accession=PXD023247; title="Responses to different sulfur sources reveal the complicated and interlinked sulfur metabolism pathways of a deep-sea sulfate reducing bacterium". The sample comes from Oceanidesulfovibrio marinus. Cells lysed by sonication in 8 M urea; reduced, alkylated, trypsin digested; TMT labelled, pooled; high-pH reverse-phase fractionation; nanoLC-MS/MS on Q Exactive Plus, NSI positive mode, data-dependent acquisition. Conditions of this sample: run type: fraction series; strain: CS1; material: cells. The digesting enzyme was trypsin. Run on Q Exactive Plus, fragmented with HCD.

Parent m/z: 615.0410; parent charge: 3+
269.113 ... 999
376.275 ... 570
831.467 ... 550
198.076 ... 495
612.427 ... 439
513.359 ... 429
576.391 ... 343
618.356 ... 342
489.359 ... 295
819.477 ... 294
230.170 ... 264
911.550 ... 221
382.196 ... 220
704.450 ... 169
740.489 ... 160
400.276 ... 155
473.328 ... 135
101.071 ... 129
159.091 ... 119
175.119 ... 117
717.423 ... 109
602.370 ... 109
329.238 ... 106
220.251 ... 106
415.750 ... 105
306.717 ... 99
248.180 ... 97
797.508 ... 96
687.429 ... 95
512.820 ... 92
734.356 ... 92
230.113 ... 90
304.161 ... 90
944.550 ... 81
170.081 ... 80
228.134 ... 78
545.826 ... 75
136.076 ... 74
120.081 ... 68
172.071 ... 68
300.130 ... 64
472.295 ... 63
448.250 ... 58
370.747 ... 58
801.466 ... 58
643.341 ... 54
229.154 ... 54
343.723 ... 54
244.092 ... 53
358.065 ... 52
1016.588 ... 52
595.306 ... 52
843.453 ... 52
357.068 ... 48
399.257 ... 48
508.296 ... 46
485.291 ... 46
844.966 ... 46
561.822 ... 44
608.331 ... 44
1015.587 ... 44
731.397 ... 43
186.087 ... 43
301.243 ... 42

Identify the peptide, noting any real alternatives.
* [TMT6plex]-VALVQGNIDQSLK[TMT6plex], probability 99%

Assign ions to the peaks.
m/z 101.071: Q immonium
m/z 230.170: tag ion
m/z 300.130: int(QGN)
m/z 301.243: a1
m/z 329.238: b1
m/z 343.723: y4-H2O++
m/z 376.275: y1
m/z 400.276: b2
m/z 489.359: y2
m/z 513.359: b3
m/z 576.391: y3
m/z 612.427: b4
m/z 687.429: y4-NH3
m/z 704.450: y4
m/z 740.489: b5
m/z 797.508: b6
m/z 801.466: y5-H2O
m/z 819.477: y5
m/z 911.550: b7

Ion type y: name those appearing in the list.
y1, y2, y3, y4 and y5.

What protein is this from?
Apolipoprotein N-acyltransferase (lnt, A0ABX6NBS0), residues 228 to 240.